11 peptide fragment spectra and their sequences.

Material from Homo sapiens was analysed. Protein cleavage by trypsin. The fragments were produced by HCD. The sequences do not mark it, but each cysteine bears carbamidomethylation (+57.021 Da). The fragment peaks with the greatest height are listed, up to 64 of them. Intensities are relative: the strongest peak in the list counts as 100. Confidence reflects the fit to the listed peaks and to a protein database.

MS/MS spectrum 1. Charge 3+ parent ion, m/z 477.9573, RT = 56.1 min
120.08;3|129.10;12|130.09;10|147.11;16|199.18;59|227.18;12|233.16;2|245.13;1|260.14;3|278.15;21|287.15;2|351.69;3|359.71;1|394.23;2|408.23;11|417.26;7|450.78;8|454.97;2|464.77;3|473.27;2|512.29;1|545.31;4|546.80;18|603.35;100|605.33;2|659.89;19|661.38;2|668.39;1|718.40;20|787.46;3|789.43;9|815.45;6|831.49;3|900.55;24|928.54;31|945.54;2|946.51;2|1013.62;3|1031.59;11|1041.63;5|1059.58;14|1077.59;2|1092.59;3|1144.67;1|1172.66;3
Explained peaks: 147.11: y1 +K, 278.15: y2 +M, 545.31: y5 +GPI, 789.43: y7 +PF, 945.54: y8 +R, 473.27: y8++, 546.80: y9++ +F, 603.35: y10++ +L, 659.89: y11++ +I, 227.18: b2 +LI, 1041.63: b9, 129.10: y1-H2O, 130.09: y1-NH3, 260.14: y2-H2O, 199.18: a2, 1013.62: a9, 245.13: int PF, 417.26: int LFR, 512.29: int PFGPI, 120.08: immonium F
ID: LILFRPFGPIMK (prob. 0.99)
Monoisotopic mass: 1430.8472 Da
Neutral mass: 1430.850 Da

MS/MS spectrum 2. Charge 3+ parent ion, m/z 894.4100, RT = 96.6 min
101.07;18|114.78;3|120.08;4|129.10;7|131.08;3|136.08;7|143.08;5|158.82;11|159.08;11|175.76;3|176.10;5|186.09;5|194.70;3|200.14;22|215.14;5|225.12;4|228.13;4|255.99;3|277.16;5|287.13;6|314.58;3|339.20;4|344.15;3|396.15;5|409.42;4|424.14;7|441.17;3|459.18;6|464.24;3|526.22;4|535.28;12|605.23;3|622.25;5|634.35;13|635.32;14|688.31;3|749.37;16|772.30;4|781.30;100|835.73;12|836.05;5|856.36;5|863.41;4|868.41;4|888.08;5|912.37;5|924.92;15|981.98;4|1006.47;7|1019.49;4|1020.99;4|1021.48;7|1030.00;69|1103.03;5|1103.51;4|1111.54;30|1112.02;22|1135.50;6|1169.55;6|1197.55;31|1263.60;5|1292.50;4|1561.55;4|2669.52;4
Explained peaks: 464.24: y4, 535.28: y5 +A, 634.35: y6 +V, 749.37: y7 +D, 1006.47: y9 +QE, 1135.50: y10 +E, 1263.60: y11 +K, 924.92: y16++, 1030.00: y18++ +PL, 1111.54: y19++ +Y, 1197.55: y21++ +GD, 159.08: b2 +TG, 287.13: b3 +Q, 344.15: b4 +G, 459.18: b5 +D, 622.25: b6 +Y, 1020.99: y18-H2O++, 1021.48: y18-NH3++, 1103.03: y19-NH3++, 441.17: b5-H2O, 605.23: b6-NH3, 131.08: a2, 888.08: precursor-H2O+++, 186.09: int GQ, 200.14: int LN-CO, 228.13: int LN, 101.07: immonium Q, 136.08: immonium Y
ID: TGQGDYPLNNELDKEQEDVASTTR selected as M+1 (prob. 0.85); else none of these (prob. 0.15)
Monoisotopic mass: 2679.2260 Da
Neutral mass: 2680.208 Da (M+1 peak)

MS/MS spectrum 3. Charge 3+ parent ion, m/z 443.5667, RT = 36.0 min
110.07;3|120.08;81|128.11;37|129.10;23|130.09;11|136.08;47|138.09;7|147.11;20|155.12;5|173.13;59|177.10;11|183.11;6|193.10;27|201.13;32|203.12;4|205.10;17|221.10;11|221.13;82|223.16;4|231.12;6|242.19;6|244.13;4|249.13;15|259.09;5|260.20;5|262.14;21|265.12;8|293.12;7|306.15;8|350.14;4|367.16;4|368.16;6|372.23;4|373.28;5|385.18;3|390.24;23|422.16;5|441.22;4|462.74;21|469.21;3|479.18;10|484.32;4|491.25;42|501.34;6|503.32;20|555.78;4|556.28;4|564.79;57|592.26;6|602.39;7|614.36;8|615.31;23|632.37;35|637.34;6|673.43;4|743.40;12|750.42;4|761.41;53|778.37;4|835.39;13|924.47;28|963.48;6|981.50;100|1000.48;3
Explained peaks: 147.11: y1 +K, 262.14: y2 +D, 390.24: y3 +K, 503.32: y4 +L, 632.37: y5 +E, 761.41: y6 +E, 924.47: y7 +Y, 462.74: y7++, 981.50: y8 +G, 491.25: y8++, 564.79: y9++ +F, 615.31: y10++ +T, 201.13: b2 +VT, 129.10: y1-H2O, 130.09: y1-NH3, 244.13: y2-H2O, 372.23: y3-H2O, 614.36: y5-H2O, 743.40: y6-H2O, 963.48: y8-H2O, 555.78: y9-H2O++, 556.28: y9-NH3++, 183.11: b2-H2O, 173.13: a2, 177.10: int FG-CO, 205.10: int FG, 221.13: int TF-CO, 231.12: int TF-H2O, 242.19: int LK, 249.13: int TF, 259.09: int EE, 265.12: int YE-CO, 293.12: int YE, 306.15: int TFG, 350.14: int GYE, 368.16: int FGY, 422.16: int YEE, 469.21: int TFGY, 479.18: int GYEE, 120.08: immonium F, 136.08: immonium Y
ID: VTFGYEELKDK (prob. 0.99)
Monoisotopic mass: 1327.6660 Da
Neutral mass: 1327.678 Da

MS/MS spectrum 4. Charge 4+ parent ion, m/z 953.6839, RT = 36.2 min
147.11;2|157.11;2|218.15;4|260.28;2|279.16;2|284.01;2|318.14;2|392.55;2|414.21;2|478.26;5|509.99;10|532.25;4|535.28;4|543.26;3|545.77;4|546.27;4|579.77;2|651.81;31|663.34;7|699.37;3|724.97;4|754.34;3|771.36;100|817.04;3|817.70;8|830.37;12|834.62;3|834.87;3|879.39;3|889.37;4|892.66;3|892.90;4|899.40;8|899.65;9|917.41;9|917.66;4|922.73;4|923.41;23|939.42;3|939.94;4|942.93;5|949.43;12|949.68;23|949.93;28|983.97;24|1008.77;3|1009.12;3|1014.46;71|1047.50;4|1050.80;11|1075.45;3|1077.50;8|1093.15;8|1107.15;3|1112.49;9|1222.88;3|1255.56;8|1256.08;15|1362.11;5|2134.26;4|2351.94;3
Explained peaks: 147.11: y1 +K, 218.15: y2 +A, 478.26: y4 +PY, 535.28: y5 +G, 663.34: y6 +Q, 1047.50: y10, 983.97: y17++, 1255.56: y24++, 1014.46: y28+++, 414.21: b3 +RQE, 543.26: b4 +E, 771.36: b6 +ID, 545.77: b8++ +YR, 651.81: b10++ +PD, 830.37: b15++, 923.41: b17++ +AD, 817.04: b21+++, 1093.15: b29+++, 754.34: b6-NH3, 917.41: b7-NH3, 949.43: precursor-NH3++++, 318.14: int GPY, 532.25: int DYRP, 546.27: b8++ isotope, 949.68: precursor-NH3++++ isotope, 949.93: precursor-NH3++++ 2nd isotope
ID: RQEEIDYRPDGGAGDADFHYRGQMGPTEQGPYAK (prob. 0.90)
Monoisotopic mass: 3810.7081 Da
Neutral mass: 3810.706 Da

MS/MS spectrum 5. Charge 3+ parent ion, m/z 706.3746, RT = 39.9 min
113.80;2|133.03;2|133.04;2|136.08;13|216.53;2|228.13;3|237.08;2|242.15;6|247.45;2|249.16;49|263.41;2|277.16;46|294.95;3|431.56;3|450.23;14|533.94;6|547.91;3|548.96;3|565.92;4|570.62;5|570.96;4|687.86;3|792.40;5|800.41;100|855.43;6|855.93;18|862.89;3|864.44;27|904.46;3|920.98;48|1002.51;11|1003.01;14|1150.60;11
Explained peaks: 450.23: y4, 792.40: y7 +NID, 687.86: y12++, 800.41: y14++ +PQ, 864.44: y15++ +Q, 920.98: y16++ +I, 1002.51: y17++ +Y, 277.16: b2 +IY, 855.43: y15-H2O++, 855.93: y15-NH3++, 249.16: a2, 228.13: int IN, 242.15: int IQ, 136.08: immonium Y, 1003.01: y17++ isotope
ID: IYIQPQSPREINIDSSTR (prob. 0.90)
Monoisotopic mass: 2116.0913 Da
Neutral mass: 2116.102 Da

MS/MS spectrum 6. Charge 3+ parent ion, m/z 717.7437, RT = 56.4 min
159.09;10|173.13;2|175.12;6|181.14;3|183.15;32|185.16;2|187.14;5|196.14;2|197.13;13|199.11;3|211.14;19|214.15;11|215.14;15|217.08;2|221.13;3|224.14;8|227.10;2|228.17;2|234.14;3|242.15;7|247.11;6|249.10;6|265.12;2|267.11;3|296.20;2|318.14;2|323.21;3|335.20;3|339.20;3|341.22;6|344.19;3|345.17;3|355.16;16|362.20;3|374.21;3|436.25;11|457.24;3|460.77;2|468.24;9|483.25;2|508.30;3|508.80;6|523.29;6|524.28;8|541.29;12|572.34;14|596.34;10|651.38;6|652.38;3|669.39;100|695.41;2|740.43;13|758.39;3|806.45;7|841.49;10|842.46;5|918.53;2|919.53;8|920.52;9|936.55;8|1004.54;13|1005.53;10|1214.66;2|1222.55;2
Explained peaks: 234.14: y2 +SK, 362.20: y3 +Q, 572.34: y5 +PL, 669.39: y6 +P, 335.20: y6++, 740.43: y7 +A, 1004.54: y9 +YT, 1214.66: y11 +PI, 242.15: b2 +QL, 341.22: b3 +V, 695.41: b6 +KPE, 936.55: b8 +QL, 344.19: y3-H2O, 345.17: y3-NH3, 651.38: y6-H2O, 224.14: b2-H2O, 323.21: b3-H2O, 339.20: b6-H2O++, 806.45: b7-NH3, 918.53: b8-H2O, 919.53: b8-NH3, 508.30: b9-H2O++, 508.80: b9-NH3++, 214.15: a2, 183.15: int LP-CO, 199.11: int PE-CO, 211.14: int LP, 227.10: int PE, 228.17: int VK, 247.11: int YT-H2O, 265.12: int YT, 355.16: int PEQ, 374.21: int PIY, 436.25: int PPLQ, 468.24: int PEQL, 483.25: int KPEQ, 523.29: int PPLQS, 524.28: int PPLQS isotope
ID: QLVKPEQLPIYTAPPLQSK selected as M+1 (prob. 0.90)
Monoisotopic mass: 2149.2147 Da
Neutral mass: 2150.209 Da (M+1 peak)

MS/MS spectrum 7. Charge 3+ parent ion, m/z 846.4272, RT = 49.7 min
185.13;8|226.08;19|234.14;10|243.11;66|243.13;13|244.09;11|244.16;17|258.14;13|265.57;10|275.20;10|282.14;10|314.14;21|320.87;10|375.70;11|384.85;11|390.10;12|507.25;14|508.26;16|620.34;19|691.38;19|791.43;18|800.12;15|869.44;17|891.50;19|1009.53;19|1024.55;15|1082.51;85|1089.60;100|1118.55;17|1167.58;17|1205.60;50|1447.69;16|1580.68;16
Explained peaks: 234.14: y2 +SK, 507.25: y4 +CI, 620.34: y5 +L, 691.38: y6 +A, 891.50: y8 +TV, 1089.60: y10 +PT, 243.11: b2 +NQ, 314.14: b3 +A, 869.44: b8, 1447.69: b13, 226.08: b2-NH3, 185.13: int AL, 244.09: int QD, 508.26: y4 isotope
ID: NQAEAQKVTFSQDPTTVALCISK selected as M+1 (prob. 0.85); else none of these (prob. 0.15)
Monoisotopic mass: 2535.2639 Da
Neutral mass: 2536.260 Da (M+1 peak)

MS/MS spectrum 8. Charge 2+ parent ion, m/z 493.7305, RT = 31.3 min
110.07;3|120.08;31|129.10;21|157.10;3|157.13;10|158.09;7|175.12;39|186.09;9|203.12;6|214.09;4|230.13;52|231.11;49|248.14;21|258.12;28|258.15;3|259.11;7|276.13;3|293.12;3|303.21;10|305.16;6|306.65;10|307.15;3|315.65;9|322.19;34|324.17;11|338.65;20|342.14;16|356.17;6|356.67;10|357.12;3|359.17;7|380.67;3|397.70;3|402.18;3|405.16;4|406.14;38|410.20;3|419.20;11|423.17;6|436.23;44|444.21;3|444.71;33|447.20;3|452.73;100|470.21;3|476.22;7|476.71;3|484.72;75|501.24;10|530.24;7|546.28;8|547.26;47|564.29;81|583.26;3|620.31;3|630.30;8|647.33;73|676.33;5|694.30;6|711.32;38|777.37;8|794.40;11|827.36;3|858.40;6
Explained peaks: 175.12: y1 +R, 322.19: y2 +F, 436.23: y3 +N, 564.29: y4 +Q, 711.32: y5 +M[+15.9949], 356.17: y5++, 858.40: y6 +F, 276.13: b2 +QF, 423.17: b3 +M[+15.9949], 158.09: y1-NH3, 305.16: y2-NH3, 419.20: y3-NH3, 546.28: y4-H2O, 547.26: y4-NH3, 647.33: y5-CH4SO, 694.30: y5-NH3, 324.17: y5-CH4SO++, 258.12: b2-H2O, 259.11: b2-NH3, 359.17: b3-CH4SO, 405.16: b3-H2O, 406.14: b3-NH3, 248.14: a2, 484.72: precursor-H2O++, 120.08: immonium F
ID: QFM[+15.9949]QNFR (prob. 0.99)
Monoisotopic mass: 985.4440 Da
Neutral mass: 985.446 Da

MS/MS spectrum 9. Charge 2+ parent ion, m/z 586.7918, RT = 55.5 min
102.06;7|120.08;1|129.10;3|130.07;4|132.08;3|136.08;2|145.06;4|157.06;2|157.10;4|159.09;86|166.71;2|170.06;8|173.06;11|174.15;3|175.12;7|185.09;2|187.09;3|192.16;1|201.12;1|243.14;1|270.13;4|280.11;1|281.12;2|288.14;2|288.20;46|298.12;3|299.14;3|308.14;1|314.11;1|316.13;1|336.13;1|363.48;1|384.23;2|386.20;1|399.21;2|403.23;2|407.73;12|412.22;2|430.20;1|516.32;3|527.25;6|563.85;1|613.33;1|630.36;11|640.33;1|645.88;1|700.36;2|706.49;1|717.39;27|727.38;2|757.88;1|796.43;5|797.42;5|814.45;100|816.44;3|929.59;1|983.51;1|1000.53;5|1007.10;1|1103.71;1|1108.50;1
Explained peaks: 175.12: y1 +R, 288.20: y2 +L, 403.23: y3 +D, 516.32: y4 +L, 630.36: y5 +N, 717.39: y6 +S, 814.45: y7 +P, 407.73: y7++, 1000.53: y8 +W, 173.06: b1 +[+43.0058]-E, 386.20: y3-NH3, 613.33: y5-NH3, 700.36: y6-NH3, 796.43: y7-H2O, 797.42: y7-NH3, 399.21: y7-NH3++, 145.06: a1, 157.10: int PS-CO, 185.09: int PS, 281.12: int PSN-H2O, 299.14: int PSN, 412.22: int PSNL, 527.25: int PSNLD, 640.33: int PSNLDL, 102.06: immonium E, 159.09: immonium W
ID: [+43.0058]-EWPSNLDLR (prob. 0.99)
Monoisotopic mass: 1171.5622 Da
Neutral mass: 1171.569 Da

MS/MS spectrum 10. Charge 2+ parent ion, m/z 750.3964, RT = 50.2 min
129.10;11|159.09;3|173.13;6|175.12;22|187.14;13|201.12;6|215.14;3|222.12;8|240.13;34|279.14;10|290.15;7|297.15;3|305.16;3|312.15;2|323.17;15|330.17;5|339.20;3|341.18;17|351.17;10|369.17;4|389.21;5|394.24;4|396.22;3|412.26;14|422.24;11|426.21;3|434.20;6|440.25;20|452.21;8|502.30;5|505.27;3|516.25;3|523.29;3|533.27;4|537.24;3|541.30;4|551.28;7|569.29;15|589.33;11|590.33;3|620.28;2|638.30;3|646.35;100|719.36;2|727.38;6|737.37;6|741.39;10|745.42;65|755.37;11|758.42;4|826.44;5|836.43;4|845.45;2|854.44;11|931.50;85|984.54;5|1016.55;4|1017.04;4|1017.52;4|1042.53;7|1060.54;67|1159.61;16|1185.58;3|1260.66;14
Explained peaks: 175.12: y1 +R, 290.15: y2 +D, 389.21: y3 +V, 502.30: y4 +L, 589.33: y5 +S, 646.35: y6 +G, 745.42: y7 +V, 931.50: y8 +W, 1060.54: y9 +E, 1159.61: y10 +V, 1260.66: y11 +T, 240.13: b2 +[-17.0265]-QK, 341.18: b3 +T, 440.25: b4 +V, 569.29: b5 +E, 755.37: b6 +W, 854.44: b7 +V, 1042.53: y9-H2O, 222.12: b2-H2O, 323.17: b3-H2O, 422.24: b4-H2O, 551.28: b5-H2O, 737.37: b6-H2O, 836.43: b7-H2O, 412.26: a4, 541.30: a5, 727.38: a6, 826.44: a7, 741.39: precursor-H2O++, 173.13: int TV-CO, 201.12: int TV, 312.15: int TVE-H2O, 330.17: int TVE, 516.25: int TVEW, 159.09: immonium W
ID: [-17.0265]-QKTVEWVGSLVDR (prob. 0.99)
Monoisotopic mass: 1498.7780 Da
Neutral mass: 1498.778 Da

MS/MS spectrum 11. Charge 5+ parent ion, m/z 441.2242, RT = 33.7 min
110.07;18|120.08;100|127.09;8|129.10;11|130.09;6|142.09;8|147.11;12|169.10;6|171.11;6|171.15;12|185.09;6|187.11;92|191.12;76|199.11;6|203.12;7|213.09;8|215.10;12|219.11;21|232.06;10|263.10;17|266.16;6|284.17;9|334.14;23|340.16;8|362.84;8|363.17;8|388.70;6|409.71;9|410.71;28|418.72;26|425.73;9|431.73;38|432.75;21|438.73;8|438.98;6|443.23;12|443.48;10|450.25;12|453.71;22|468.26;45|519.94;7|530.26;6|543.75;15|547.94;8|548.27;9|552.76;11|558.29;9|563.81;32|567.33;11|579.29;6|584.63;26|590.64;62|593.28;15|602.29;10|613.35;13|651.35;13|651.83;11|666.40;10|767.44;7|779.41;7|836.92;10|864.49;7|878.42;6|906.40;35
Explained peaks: 147.11: y1 +K, 284.17: y2 +H, 468.26: y4 +PS, 567.33: y5 +V, 666.40: y6 +V, 767.44: y7 +T, 864.49: y8 +P, 432.75: y8++, 779.41: y14++, 519.94: y14+++, 836.92: y15++ +D, 558.29: y15+++, 590.64: y16+++ +P, 219.11: b2 +AF, 334.14: b3 +D, 530.26: b5 +VP, 129.10: y1-H2O, 130.09: y1-NH3, 266.16: y2-H2O, 450.25: y4-H2O, 191.12: a2, 171.11: int PT-CO, 185.09: int PS, 187.11: int DV-CO, 199.11: int PT, 213.09: int PD, 215.10: int DV, 263.10: int FD, 110.07: immonium H, 120.08: immonium F
ID: AFDVPDAEAREHPTVVPSHK (prob. 0.99)
Monoisotopic mass: 2201.0865 Da
Neutral mass: 2201.085 Da